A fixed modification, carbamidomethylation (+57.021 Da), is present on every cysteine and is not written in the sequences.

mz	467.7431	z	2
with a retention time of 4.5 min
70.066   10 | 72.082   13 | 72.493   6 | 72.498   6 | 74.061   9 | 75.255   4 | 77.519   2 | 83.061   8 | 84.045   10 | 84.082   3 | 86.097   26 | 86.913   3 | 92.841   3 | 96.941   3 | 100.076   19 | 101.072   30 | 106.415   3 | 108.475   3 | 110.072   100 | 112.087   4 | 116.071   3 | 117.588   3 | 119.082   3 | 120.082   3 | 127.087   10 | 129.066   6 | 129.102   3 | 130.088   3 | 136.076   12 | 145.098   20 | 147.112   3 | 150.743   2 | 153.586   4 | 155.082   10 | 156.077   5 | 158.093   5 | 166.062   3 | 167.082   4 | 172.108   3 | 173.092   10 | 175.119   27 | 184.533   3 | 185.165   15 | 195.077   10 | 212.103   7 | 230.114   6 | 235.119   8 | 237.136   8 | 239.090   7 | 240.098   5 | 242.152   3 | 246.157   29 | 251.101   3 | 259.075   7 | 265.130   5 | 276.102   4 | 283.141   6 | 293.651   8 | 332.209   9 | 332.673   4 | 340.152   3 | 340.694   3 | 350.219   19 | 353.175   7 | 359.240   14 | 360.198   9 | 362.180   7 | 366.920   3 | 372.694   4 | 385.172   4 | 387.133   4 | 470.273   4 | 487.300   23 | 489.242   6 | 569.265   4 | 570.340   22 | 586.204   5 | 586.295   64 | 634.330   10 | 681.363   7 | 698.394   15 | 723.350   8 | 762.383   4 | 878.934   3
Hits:
1) ATQM[+15.9949]QLAR: 99%
Error: +1.5 ppm; Explained intensity: 34%; Precursor neutral mass: 933.472 Da
Labelled peaks:
imm(Q): 101.072
y2+: 246.157
y1+: 175.119
imm(L/I): 86.097
y4+: 487.300
y5-CH4SO+: 570.340
a2+: 145.098
y6-CH4SO+: 698.394
y3+: 359.240
imm(Q-NH3): 84.045
y5+: 634.330
b2+: 173.092
b2-H2O+: 155.082
imm(T): 74.061
b3-H2O+: 283.141
y1-NH3+: 158.093
imm(R-NH3): 112.087
y4-NH3+: 470.273

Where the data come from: The material is from Nitrospira moscoviensis. Peptides were produced with trypsin as the protease. MS used: Q Exactive.